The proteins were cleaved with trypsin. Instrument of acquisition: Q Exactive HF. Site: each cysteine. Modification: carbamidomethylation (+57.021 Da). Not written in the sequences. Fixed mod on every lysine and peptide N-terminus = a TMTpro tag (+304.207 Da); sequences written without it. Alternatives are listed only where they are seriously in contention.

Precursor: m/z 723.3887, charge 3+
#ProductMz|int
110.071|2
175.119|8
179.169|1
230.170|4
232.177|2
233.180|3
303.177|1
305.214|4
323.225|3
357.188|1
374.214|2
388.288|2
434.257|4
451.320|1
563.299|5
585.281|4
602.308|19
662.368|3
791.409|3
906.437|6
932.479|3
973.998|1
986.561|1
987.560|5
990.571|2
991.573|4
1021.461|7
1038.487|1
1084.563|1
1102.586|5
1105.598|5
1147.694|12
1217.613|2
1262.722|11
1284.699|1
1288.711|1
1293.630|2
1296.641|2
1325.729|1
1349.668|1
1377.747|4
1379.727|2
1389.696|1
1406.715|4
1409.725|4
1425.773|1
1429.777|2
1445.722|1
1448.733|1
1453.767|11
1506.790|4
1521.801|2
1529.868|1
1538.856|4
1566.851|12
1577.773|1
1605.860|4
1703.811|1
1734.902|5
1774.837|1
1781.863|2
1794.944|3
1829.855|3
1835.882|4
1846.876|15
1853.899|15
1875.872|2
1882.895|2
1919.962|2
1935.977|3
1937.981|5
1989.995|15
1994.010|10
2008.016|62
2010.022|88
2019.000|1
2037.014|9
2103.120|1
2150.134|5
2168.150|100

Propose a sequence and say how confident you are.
{"EEVEDDKIPMAQR": "99%"}

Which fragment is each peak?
{"y1": 175.12, "y2": 303.18, "y3": 374.21, "y5": 602.31, "y7": 1147.69, "y8": 1262.72, "y9": 1377.75, "y10": 1506.79, "y11": 1605.86, "y12": 1734.90, "b1": 434.26, "b2": 563.30, "b3": 662.37, "b4": 791.41, "b5": 906.44, "b6": 1021.46, "b7": 1453.77, "b8": 1566.85, "b10": 1794.94, "y3-NH3": 357.19, "y5-NH3": 585.28, "a7": 1425.77, "a8": 1538.86, "parent": 2168.15, "whole tag": 305.21}

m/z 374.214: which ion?
The peak at m/z 374.214 is y3: the last 3 residues (AQR), charge 1+.

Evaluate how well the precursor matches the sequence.
m/z calculated: 723.3886. Resulting error: +0.1 ppm.

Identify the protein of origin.
C-Jun-amino-terminal kinase-interacting protein 3 (Mapk8ip3, E9PSK7), residues 494 to 506.